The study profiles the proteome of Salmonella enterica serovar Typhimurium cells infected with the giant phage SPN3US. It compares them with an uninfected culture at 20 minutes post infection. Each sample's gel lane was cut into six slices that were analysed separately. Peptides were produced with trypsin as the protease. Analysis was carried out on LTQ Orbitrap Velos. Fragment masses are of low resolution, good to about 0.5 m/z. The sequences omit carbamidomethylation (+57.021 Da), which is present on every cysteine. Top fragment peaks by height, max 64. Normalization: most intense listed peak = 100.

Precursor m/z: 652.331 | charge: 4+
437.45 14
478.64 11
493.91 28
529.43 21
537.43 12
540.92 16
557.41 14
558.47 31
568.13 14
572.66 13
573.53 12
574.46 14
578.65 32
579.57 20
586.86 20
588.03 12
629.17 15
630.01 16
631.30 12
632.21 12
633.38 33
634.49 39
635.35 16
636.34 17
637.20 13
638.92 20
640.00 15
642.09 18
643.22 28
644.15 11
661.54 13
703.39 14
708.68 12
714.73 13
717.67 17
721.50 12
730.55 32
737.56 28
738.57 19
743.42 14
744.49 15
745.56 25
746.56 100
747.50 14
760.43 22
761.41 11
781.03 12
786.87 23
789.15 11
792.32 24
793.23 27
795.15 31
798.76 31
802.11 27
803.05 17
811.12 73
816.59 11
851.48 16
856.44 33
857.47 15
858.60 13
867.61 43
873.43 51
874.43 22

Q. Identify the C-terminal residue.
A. K = lysine.

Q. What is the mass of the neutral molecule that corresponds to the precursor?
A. With 1.00728 as the proton mass, (m/z − 1.00728) × 4 = 2605.295 Da.

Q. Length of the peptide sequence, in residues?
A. Its length is 24 residues.

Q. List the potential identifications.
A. VINDNFGIIEGLM[Dioxidation]TTVHATTATQK
Conf.: good
Could also be: none close

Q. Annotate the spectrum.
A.
- 578.65: y16+++
- 634.49: b12-H2O++
- 661.54: y12++
- 703.39: b6
- 746.56: y14++
- 760.43: b7
- 761.41: b7 13C
- 798.76: y22+++
- 811.12: y15++
- 867.61: y16++
- 873.43: b8
- 874.43: b8 13C

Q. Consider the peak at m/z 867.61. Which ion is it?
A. At m/z 867.61 the ion is y16++, which denotes the last 16 residues (IEGLMTTVHATTATQK), charge 2+.

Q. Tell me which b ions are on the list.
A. b6, b7 and b8.

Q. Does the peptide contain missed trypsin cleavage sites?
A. Zero.

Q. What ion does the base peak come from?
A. The signal at m/z 746.56 corresponds to y14++, namely the last 14 residues (GLMTTVHATTATQK), charge 2+.